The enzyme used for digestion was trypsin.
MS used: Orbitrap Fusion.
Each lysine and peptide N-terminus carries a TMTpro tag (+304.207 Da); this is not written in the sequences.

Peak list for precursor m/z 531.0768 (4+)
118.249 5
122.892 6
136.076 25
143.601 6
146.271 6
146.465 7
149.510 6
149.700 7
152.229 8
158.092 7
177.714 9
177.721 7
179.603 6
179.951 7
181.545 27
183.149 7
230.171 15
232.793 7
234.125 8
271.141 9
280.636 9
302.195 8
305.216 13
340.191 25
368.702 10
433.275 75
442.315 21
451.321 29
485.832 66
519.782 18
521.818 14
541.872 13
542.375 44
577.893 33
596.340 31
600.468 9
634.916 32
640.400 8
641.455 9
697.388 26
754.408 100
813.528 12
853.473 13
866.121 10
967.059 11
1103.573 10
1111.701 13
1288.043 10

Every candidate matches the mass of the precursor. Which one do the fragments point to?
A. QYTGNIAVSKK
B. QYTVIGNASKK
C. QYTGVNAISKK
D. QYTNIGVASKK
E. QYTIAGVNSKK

Candidate C. Per candidate, the matched b and y ions number 7 for A, 6 for B, 11 for C, 6 for D and 6 for E.

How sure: very high
Peak annotations:
ion	m/z
imm Y	136.076
int(GVN)	271.141
whole tag	305.216
b1	433.275
y2 2+	442.315
y1	451.321
y3 2+	485.832
y4 2+	542.375
y5 2+	577.893
b2	596.340
y6 2+	634.916
b3	697.388
b4	754.408
b5	853.473